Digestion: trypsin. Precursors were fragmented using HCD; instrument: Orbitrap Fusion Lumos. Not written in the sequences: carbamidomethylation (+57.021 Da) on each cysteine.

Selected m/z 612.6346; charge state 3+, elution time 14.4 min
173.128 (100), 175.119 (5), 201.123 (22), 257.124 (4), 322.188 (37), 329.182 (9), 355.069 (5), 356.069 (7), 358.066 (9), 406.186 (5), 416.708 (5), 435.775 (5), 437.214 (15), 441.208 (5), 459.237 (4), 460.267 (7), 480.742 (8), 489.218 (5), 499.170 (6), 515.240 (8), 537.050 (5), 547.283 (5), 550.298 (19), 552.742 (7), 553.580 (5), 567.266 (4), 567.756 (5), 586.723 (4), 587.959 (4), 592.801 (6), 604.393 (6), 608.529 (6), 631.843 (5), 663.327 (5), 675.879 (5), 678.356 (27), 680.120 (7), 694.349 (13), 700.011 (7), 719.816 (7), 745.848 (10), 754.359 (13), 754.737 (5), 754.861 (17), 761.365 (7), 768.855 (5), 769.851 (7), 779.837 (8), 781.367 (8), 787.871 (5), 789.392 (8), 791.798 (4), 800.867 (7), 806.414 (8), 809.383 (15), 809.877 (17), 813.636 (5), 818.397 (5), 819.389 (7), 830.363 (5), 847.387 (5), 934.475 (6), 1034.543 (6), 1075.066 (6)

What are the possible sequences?
SLQSK[GG]DEQQQLDFR
Match confidence: 99%

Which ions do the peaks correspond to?
a2 173.13
y1 175.12
b2 201.12
internal QQ 257.12
y2 322.19
b3 329.18
y3 437.21
y4 550.30
y5 678.36
y11-NH3^2 745.85
y11^2 754.36
y11^2+i 754.86
y6-NH3 789.39
y6 806.41
y12-H2O^2 809.38
y12-NH3^2 809.88
y12^2 818.40
y7 934.48

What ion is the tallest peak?
For m/z 173.128, the assignment is a2: the first 2 residues (SL), charge 1+, minus CO.

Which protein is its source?
Inactive tyrosine-protein kinase 7 (PTK7, Q13308), residues 831 to 844.

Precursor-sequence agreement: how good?
The error is +0.6 ppm relative to the theoretical m/z of 612.6343.